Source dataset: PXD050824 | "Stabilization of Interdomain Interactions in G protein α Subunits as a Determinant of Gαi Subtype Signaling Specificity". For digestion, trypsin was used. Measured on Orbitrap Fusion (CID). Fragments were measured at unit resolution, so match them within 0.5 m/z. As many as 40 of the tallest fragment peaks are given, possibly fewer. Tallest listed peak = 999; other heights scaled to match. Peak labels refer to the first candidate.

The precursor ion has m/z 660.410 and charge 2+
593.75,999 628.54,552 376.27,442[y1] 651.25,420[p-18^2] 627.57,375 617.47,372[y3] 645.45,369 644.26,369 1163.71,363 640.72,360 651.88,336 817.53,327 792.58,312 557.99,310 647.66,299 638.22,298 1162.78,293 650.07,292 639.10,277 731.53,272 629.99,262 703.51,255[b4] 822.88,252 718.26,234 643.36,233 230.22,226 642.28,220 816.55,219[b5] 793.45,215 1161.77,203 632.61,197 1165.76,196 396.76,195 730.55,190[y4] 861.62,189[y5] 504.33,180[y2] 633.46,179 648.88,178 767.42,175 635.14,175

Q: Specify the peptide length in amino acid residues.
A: Length: 7 residues.

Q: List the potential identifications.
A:
#1 [+229.1629]-TQMLLQK[+229.1629] (very high, 99%)

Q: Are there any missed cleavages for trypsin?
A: The peptide contains none.